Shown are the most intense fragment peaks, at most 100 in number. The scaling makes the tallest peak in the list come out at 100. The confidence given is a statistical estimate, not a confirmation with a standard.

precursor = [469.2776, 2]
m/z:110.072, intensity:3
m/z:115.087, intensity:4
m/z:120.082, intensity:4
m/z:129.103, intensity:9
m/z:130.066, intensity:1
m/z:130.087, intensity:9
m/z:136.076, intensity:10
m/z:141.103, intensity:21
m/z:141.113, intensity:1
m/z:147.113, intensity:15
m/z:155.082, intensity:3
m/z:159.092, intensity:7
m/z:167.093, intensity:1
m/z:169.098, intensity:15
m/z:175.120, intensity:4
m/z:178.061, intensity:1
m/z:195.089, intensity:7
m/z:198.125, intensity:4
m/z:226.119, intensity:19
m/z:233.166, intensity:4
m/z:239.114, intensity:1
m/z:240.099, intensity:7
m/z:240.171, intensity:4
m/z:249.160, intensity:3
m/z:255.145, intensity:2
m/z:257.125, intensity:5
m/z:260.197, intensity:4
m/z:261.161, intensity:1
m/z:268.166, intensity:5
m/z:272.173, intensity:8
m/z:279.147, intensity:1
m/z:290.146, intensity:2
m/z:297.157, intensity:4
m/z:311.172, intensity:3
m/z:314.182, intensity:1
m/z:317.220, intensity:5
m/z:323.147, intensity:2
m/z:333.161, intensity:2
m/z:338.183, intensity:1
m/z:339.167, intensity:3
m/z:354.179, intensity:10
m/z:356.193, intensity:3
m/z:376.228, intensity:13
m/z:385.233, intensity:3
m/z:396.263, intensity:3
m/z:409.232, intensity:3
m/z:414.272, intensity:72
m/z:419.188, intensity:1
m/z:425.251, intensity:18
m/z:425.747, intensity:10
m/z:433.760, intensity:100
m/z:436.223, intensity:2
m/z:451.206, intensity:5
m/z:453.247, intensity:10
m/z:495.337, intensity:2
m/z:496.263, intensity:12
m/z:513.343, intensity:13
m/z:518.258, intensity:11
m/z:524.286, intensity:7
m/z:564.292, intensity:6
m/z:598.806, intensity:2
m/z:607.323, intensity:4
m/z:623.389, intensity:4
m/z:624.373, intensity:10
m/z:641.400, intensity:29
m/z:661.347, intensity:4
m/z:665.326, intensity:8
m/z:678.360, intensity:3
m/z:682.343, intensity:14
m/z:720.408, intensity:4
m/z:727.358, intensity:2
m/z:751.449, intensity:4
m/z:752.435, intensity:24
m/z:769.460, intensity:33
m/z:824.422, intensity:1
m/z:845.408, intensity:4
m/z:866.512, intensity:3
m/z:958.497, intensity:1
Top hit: APQQVPGIK
Estimated probability: 0.99
Modified residues: none | Error: +1.5 ppm | Matched intensity: 70% | Bonds covered: 8 of 8 | Source protein: Carbohydrate sulfotransferase 8 (CHST8, Q9H2A9) | Residues: 38-46 | Taxon: Homo sapiens
Ion assignments:
m/z 433.76: y8(2+)
m/z 414.27: y4
m/z 769.46: y7
m/z 641.40: y6
m/z 752.44: y7-NH3
m/z 141.10: a2
m/z 226.12: int PQ
m/z 425.25: y8-NH3(2+)
m/z 169.10: b2
m/z 147.11: y1
m/z 513.34: y5
m/z 354.18: int PQQ
m/z 453.25: int PQQV
m/z 624.37: y6-NH3
m/z 130.09: y1-NH3
m/z 129.10: y1-H2O
m/z 524.29: b5
m/z 268.17: int PGI
m/z 317.22: y3
m/z 257.13: int QQ
m/z 198.13: int PQ-CO
m/z 297.16: b3
m/z 607.32: int PQQVPG
m/z 260.20: y2
m/z 155.08: int PG
m/z 866.51: y8
m/z 678.36: b7
m/z 385.23: y7(2+)
m/z 396.26: y4-H2O
m/z 356.19: int QQV
m/z 279.15: b3-H2O

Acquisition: The analysed material came from Homo sapiens. The method of fragmentation was HCD.